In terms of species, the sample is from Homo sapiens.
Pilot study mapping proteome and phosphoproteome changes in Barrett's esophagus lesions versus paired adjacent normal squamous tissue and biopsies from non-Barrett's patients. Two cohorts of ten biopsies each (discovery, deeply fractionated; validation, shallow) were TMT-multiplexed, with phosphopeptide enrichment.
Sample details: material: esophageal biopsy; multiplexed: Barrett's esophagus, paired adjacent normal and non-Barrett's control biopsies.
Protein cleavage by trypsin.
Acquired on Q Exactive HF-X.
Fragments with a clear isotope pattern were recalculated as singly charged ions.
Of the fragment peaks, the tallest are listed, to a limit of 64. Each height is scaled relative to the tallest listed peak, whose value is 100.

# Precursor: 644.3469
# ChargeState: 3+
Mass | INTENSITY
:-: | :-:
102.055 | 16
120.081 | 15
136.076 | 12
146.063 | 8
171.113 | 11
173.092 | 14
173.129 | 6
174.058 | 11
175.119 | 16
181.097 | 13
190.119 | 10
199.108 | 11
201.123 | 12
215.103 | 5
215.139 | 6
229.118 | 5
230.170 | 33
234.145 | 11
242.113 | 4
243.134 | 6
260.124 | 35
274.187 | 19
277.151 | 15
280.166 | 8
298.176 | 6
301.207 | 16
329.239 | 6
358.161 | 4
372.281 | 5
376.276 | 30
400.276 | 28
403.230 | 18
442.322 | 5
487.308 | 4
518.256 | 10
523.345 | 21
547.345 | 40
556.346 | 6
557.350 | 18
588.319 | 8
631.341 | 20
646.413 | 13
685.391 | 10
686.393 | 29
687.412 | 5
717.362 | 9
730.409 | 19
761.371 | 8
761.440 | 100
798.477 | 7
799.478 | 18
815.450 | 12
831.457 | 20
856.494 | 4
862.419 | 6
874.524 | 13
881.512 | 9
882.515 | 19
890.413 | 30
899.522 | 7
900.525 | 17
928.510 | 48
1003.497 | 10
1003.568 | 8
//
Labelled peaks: y1 +K(+229.16) at 376.276, y2 +F at 523.345, y4 +EY at 815.450, b1 +(+42.01)-M at 174.058, b4 +DDK(+229.16) at 761.371, b5 +E at 890.413, b6 +L at 1003.497, a1 at 146.063, a5 at 862.419, immonium E at 102.055, immonium F at 120.081, immonium Y at 136.076, whole tag at 230.170
Ranking:
1. (+42.01)-MDDK(+229.16)ELIEYFK(+229.16) (99%)
Modified residues: acetylation on the N-terminus, a TMT 6/10/11-plex tag on K4 and a TMT 6/10/11-plex tag on K11
Chemical formula: C83[13C]8H141N15[15N]2O26S
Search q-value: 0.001
Taxon: Homo sapiens